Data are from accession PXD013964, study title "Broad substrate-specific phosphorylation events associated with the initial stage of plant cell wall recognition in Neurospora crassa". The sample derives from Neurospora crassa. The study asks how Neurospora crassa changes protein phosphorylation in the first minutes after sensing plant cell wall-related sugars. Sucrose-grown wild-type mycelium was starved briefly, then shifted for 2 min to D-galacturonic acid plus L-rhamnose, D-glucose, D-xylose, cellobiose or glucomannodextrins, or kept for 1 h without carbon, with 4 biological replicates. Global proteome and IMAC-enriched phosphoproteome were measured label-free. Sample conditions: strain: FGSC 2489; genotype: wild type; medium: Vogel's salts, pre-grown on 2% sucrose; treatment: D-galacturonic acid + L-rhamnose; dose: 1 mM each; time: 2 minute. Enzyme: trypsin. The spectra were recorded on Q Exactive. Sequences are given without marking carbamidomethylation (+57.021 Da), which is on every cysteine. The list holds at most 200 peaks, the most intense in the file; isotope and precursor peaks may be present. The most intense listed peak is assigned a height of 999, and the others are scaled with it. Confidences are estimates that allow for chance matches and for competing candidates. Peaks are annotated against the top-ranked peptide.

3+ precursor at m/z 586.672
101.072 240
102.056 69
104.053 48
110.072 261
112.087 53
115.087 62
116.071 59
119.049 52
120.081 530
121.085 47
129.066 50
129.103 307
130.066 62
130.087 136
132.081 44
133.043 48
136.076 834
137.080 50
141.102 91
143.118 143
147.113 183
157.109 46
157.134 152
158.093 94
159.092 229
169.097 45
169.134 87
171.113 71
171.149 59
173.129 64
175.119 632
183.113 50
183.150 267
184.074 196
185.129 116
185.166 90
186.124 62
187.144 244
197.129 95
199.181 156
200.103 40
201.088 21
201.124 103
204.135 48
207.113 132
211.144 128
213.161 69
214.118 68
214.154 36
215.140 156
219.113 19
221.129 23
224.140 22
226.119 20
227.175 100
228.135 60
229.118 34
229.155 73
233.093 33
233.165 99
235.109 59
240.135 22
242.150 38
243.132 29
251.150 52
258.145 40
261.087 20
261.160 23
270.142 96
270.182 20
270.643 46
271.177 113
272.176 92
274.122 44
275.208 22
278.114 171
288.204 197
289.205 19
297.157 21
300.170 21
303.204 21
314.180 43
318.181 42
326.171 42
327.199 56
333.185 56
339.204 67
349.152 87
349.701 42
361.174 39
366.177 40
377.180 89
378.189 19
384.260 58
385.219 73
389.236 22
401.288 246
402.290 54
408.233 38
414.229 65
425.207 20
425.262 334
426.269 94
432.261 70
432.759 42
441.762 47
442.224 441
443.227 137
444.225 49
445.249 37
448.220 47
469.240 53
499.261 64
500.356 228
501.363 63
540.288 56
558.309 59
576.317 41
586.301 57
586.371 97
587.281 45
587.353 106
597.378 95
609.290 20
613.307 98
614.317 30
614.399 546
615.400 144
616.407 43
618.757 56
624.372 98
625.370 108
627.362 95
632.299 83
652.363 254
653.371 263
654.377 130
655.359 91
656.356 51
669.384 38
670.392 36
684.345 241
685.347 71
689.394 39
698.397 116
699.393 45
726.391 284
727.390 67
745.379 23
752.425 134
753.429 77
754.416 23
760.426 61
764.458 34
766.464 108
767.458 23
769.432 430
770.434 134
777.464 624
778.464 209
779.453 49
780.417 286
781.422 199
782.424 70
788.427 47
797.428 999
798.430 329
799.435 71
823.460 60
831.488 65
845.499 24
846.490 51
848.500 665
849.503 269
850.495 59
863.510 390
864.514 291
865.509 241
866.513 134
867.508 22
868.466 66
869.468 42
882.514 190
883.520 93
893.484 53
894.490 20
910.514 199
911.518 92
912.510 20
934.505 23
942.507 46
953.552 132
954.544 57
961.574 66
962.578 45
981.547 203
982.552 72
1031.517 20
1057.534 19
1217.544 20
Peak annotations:
mz,ion
175.12,y1 +R
288.20,y2 +L
401.29,y3 +L
500.36,y4 +V
614.40,y5 +N
777.46,y6 +Y
389.24,y6^2
848.50,y7 +A
228.14,b2 +IN
499.26,b4 +DR
655.36,b6 +GV
726.39,b7 +A
797.43,b8 +A
910.51,b9 +I
981.55,b10 +A
157.11,y1-H2O
158.09,y1-NH3
271.18,y2-NH3
384.26,y3-NH3
597.38,y5-NH3
893.48,b9-NH3
627.36,a6
698.40,a7
769.43,a8
882.51,a9
953.55,a10
242.15,internal VAA
349.15,internal AYN
377.18,internal YNV
448.22,internal AYNV
112.09,R-NH3 immonium
136.08,Y immonium
137.08,Y immonium iso1
289.21,y2 iso1
402.29,y3 iso1
501.36,y4 iso1
615.40,y5 iso1
616.41,y5 iso2
727.39,b7 iso1
770.43,a8 iso1
778.46,y6 iso1
798.43,b8 iso1
799.44,b8 iso2
849.50,y7 iso1
883.52,a9 iso1
894.49,b9-NH3 iso1
911.52,b9 iso1
982.55,b10 iso1
Sequence: INDRGVAAIAYNVLLR, high, 99%
Mods: none
Matched intensity: 41%
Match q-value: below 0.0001
Observed mass: 1756.994 Da